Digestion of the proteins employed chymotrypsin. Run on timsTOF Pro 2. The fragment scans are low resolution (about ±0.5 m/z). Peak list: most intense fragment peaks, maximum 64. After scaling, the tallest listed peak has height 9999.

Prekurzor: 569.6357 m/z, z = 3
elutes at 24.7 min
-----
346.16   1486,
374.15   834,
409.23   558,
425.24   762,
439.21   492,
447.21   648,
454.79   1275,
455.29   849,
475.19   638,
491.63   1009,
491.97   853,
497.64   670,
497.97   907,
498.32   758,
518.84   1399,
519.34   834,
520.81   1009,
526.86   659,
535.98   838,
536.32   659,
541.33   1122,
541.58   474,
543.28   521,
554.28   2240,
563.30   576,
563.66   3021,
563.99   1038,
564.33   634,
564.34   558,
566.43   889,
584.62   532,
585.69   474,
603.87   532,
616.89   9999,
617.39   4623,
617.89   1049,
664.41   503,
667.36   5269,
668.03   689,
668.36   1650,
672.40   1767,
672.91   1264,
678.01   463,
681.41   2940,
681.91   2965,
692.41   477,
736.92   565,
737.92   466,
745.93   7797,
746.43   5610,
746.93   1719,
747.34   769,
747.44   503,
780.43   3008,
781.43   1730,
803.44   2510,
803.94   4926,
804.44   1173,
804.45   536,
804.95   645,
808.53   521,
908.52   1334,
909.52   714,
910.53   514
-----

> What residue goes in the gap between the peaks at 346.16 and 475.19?
The interval measures 129.03 and matches glutamate (E), residue mass 129.04.

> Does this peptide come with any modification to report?
No, nothing to report.

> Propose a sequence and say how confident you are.
TDEEPVKKLLESRY (confidence 0.99)

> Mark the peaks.
346.16 [b3] | 425.24 [y3] | 447.21 [a4] | 454.79 [y7++ or y11+++] | 475.19 [b4] | 497.97 [y12+++] | 518.84 [y8++] | 520.81 [b9++] | 554.28 [y4] | 563.66 [p-H2O+++] | 616.89 [y10++] | 667.36 [y5] | 672.40 [y11-H2O++] | 681.41 [y11++] | 745.93 [y12++] | 780.43 [y6] | 803.44 [y13++] | 908.52 [y7]

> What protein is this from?
Heterogeneous nuclear ribonucleoprotein D-like (HNRNPDL, O14979), residues 282 to 295.

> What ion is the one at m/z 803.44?
m/z 803.44 is labelled y13++, which refers to the last 13 residues (DEEPVKKLLESRY), charge 2+.